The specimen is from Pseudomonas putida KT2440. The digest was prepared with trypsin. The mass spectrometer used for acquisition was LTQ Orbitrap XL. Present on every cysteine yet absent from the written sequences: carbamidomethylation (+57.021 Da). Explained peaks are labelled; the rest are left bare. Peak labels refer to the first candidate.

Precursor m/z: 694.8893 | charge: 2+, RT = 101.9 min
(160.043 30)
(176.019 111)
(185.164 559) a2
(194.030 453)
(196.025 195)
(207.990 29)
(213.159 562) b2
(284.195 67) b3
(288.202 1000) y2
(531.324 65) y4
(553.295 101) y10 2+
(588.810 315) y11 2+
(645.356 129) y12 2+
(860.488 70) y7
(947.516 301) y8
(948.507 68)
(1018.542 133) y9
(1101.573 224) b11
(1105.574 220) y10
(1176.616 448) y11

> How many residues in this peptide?
13 residues.

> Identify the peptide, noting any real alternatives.
#1 VLASASTLDKDLR, probability 99%

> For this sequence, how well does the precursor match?
The theoretical value, m/z 694.8908, yields a relative error of -2.2 ppm.

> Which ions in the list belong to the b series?
b2, b3 and b11.

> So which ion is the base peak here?
m/z 288.202 is identified as y2, representing the last 2 residues (LR), charge 1+.